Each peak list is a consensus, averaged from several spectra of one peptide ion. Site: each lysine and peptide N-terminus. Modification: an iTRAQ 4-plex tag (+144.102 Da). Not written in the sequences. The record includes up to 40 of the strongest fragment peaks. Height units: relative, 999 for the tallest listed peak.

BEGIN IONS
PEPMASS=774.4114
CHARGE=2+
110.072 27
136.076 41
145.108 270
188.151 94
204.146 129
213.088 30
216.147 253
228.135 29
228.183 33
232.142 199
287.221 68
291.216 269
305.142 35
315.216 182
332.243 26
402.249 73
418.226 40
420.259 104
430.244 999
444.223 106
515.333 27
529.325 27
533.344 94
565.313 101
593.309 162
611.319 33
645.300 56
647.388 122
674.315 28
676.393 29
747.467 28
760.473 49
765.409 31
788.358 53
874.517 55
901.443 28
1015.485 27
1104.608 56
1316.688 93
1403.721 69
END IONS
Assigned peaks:
ion	m/z
y1 +K	291.216
y2 +E	420.259
y3 +L	533.344
y4 +N	647.388
y5 +L	760.473
y6 +N	874.517
y8 +TE	1104.608
y10 +PD	1316.688
b1 +S	232.142
b3 +PD	444.223
b5 +TE	674.315
b6 +N	788.358
b7 +L	901.443
b8 +N	1015.485
y2-H2O	402.249
y3-H2O	515.333
a1	204.146
prec-H2O++	765.409
cleaved tag	145.108
Match: SPDTENLNLEK
Confidence: secure
Lower-ranked matches: n/a
Mods: only the fixed ones | Explained intensity: 43% | Backbone bonds with an ion: 8 of 10 | From protein: Glutathione reductase (GR, O15770) | Organism: Plasmodium falciparum | Order taken from the database: P2-D3, T4-E5

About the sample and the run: Sample: Plasmodium falciparum. Fragmentation mode: HCD.